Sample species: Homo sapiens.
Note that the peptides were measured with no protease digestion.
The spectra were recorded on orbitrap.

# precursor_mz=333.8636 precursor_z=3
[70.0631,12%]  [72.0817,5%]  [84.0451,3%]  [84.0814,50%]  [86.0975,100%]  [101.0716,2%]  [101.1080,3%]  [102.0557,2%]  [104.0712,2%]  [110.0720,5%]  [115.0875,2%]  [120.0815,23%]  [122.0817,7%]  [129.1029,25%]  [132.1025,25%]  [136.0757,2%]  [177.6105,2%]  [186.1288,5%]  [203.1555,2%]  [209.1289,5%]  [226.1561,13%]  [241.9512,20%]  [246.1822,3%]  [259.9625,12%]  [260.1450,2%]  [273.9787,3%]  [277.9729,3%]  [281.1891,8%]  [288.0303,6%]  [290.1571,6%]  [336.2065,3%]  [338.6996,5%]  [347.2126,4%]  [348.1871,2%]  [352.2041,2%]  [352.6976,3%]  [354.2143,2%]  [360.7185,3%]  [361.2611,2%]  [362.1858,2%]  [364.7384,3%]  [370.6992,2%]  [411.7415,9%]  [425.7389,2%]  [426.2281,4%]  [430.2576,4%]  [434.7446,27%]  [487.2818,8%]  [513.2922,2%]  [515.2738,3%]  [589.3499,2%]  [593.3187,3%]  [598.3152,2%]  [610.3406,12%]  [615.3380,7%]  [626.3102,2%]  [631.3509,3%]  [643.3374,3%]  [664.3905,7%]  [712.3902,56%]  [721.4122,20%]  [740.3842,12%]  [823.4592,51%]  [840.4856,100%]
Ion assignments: 132.1025 -> y1+ +L, 589.3499 -> y5+, 226.1561 -> b2+ +KP, 354.2143 -> b3+ +Q, 177.6105 -> b3++, 664.3905 -> b6+ +GPR, 721.4122 -> b7+ +G, 434.7446 -> b8++ +F, 209.1289 -> b2-NH3+, 336.2065 -> b3-H2O+, 352.2041 -> b7-H2O++, 352.6976 -> b7-NH3++, 425.7389 -> b8-H2O++, 426.2281 -> b8-NH3++, 101.1080 -> a1+, 593.3187 -> internal PQGPRG, 84.0451 -> immonium Q-NH3, 84.0814 -> immonium K-NH3, 86.0975 -> immonium L/I, 101.0716 -> immonium Q, 120.0815 -> immonium F
Peptide call: KPQGPRGFL
Posterior probability: 99%
Modified residues: none
Chemical formula: C46H74N14O11
Calculated mass: 998.5661 Da
Precursor error: +2.8 ppm
Share of listed intensity explained: 41%
Bond coverage: 6 of 8
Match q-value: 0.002
Protein: Dolichyl pyrophosphate Glc1Man9GlcNAc2 alpha-1,3-glucosyltransferase (ALG8, Q9BVK2)
Residues: 355-363
Residues whose order the peaks leave open: K1-P2, P5-R6